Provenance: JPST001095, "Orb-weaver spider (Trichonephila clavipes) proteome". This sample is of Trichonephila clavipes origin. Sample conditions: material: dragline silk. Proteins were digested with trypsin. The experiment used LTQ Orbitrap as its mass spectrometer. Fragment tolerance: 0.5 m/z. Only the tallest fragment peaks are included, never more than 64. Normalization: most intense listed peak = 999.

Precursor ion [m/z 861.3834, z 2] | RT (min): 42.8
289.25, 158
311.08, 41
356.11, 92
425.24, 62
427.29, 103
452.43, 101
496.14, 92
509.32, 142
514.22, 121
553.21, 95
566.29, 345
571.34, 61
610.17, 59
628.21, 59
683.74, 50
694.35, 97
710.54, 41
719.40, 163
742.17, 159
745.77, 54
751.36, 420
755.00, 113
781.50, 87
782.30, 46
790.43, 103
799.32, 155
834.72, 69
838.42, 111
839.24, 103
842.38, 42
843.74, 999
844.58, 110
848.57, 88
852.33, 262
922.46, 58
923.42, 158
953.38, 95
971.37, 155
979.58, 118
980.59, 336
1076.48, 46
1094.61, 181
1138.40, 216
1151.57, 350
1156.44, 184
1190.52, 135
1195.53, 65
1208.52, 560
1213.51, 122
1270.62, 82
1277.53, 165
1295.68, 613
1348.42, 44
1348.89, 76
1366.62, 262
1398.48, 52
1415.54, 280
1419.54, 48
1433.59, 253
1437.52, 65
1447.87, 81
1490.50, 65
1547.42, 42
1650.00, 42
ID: AAAAAASGGNGGN(deam)GQGGYGGR (almost certain, 98%)
Molecular formula: C67H104N26O28
Calculated mass: 1720.7513 Da
Share of listed intensity explained: 78%
Cleavages seen: 16 of 20
From protein: Major ampullate spidroin 1B variant 1 (MaSp1B1, A0A8X6WIH2)
Precursor neutral mass: 1720.752 Da
Order taken from the database: G12-N13, G19-R21
Matched peaks: 289.25 = y_3; 356.11 = b_5; 427.29 = b_6; 452.43 = y_4; 496.14 = b_7-H2O; 509.32 = y_5; 514.22 = b_7; 553.21 = b_8-H2O; 566.29 = y_6; 571.34 = b_8; 610.17 = b_9-H2O; 628.21 = b_9; 683.74 = y_16 2+; 694.35 = y_7; 710.54 = y_17-H2O 2+; 719.40 = y_17 2+; 742.17 = b_10; 751.36 = y_8; 755.00 = y_18 2+; 781.50 = b_11-H2O or y_19-H2O 2+; 790.43 = y_19 2+; 799.32 = b_11; 838.42 = b_12-H2O; 852.33 = p-H2O 2+; 923.42 = y_10; 953.38 = b_13-H2O; 971.37 = b_13; 980.59 = y_11; 1076.48 = y_12-H2O; 1094.61 = y_12; 1138.40 = b_15-H2O; 1151.57 = y_13; 1156.44 = b_15; 1190.52 = y_14-H2O; 1195.53 = b_16-H2O; 1208.52 = y_14; 1213.51 = b_16; 1270.62 = b_17; 1277.53 = y_15-H2O; 1295.68 = y_15; 1348.42 = y_16-H2O; 1366.62 = y_16; 1415.54 = b_18-H2O; 1419.54 = y_17-H2O; 1433.59 = b_18; 1437.52 = y_17